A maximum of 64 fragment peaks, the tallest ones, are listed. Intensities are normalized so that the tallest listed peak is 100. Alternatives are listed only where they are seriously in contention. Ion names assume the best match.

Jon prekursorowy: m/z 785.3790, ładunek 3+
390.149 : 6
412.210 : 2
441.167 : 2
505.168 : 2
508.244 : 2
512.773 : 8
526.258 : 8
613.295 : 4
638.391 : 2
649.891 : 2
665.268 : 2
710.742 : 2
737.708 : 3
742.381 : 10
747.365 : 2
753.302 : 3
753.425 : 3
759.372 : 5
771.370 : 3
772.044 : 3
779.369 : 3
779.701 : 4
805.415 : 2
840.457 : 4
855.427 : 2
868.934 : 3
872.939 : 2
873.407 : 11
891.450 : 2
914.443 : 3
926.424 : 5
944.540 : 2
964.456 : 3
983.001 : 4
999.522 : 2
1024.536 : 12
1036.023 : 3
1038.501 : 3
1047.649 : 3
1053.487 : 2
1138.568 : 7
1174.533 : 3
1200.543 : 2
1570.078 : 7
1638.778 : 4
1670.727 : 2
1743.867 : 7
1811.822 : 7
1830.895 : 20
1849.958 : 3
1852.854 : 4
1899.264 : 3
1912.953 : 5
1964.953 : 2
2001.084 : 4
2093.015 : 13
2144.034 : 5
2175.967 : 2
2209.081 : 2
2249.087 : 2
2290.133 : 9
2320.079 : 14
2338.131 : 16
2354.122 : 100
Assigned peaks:
mz,ion
747.37,y6
1038.50,y8
868.93,y14 2+
1849.96,y15
1964.95,y16
983.00,y16 2+
2093.02,y17
390.15,b3
505.17,b4
926.42,b15 2+
1138.57,b10-CH4SO
779.37,precursor-H2O 3+
779.70,precursor-NH3 3+
2354.12,precursor
Possible sequences:
#1 NM(ox)QDLVEDLKNKYEDEINK, probability 0.90
Chemical formula: C99H160N26O38S
Precursor error: +1.9 ppm
Explained intensity: 40%
Cleavages seen: 7 of 18
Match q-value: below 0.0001
Order taken from the database: N1-M2, V6-N11, K12-Y13, E14-D15, E16-K19
Probable co-eluting peptide: GGPGSAVSPYPTFNPSSDVAALHK/3 at m/z 786.06, with b7 526.26, b8 613.30, y7 753.43, y8 840.46, b10 873.41, y10 1024.54, y16 1743.87, y17 1830.90

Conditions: Sample: Homo sapiens. For digestion, trypsin was used. Acquisition instrument: timsTOF Pro 2.